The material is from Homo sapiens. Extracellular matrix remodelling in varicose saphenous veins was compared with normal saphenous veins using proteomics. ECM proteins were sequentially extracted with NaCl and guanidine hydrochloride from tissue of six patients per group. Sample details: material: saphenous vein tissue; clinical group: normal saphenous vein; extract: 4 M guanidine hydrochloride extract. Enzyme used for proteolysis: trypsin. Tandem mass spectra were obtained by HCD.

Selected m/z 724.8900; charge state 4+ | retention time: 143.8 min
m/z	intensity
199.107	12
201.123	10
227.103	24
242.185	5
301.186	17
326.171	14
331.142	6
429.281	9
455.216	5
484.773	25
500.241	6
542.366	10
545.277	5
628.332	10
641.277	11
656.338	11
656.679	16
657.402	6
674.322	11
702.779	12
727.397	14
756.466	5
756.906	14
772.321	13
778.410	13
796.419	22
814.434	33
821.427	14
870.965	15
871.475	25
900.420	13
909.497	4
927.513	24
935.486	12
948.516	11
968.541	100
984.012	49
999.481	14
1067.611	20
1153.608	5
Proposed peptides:
1) VKGDMDVSVPKVEGEMKVPDVDIKGPK (90%)
Modifications: none
Elemental formula: C126H214N32O41S2
Calculated mass: 2895.5086 Da
Measured neutral mass: 2895.531 Da
Order not shown by the fragments: V1-K11, G14-K17, G25-K27
Assigned peaks: int. IK 242.185 | y3 301.186 | y4 429.281 | y9^2 484.773 | y5 542.366 | b12^2 628.332 | y6 657.402 | y7 756.466 | y14^2 756.906 | y15^2 821.427 | y16^2 870.965 | y8 871.475 | y9 968.541 | y10 1067.611